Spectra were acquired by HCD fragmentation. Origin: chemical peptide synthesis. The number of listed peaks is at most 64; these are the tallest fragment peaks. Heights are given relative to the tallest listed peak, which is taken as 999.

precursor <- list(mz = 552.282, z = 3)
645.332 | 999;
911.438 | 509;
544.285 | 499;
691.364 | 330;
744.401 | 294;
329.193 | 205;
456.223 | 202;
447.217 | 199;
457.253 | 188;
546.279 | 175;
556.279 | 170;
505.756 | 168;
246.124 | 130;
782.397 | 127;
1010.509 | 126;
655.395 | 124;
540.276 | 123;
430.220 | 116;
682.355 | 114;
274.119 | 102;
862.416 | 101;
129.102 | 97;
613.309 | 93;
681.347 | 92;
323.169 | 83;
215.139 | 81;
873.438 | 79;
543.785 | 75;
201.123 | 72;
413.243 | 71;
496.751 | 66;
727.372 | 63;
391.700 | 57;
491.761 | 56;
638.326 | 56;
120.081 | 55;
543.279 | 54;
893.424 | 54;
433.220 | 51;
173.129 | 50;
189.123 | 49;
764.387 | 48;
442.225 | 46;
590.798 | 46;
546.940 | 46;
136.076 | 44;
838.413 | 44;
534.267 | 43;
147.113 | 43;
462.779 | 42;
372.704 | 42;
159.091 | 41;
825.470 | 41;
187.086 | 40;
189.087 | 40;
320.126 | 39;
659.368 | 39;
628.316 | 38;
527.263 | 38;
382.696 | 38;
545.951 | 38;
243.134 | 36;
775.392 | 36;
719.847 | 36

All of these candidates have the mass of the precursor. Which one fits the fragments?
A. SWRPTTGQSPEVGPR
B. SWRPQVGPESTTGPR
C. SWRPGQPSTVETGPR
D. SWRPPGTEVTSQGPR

Chosen: D (SWRPPGTEVTSQGPR). The b and y ions that match come to 7 for A, 6 for B, 6 for C and 20 for D.

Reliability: 99%
Identified fragments:
645.33	y6
911.44	b8
544.29	y5
691.36	y13²⁺
744.40	y7
329.19	y3
456.22	b8²⁺
447.22	b8-H2O²⁺
457.25	y4
546.28	precursor-H2O³⁺
556.28	b10²⁺
505.76	b9²⁺
246.12	a2
782.40	b7
1010.51	b9
430.22	b3
682.36	y13-H2O²⁺
274.12	b2
613.31	y12²⁺
681.35	b6
323.17	y6²⁺
873.44	y8
201.12	internal VT
496.75	b9-H2O²⁺
727.37	y7-NH3
391.70	b7²⁺
893.42	b8-H2O
173.13	internal VT-CO
764.39	b7-H2O
372.70	y7²⁺
159.09	imm W
189.09	internal TS
382.70	b7-H2O²⁺
775.39	y14-H2O²⁺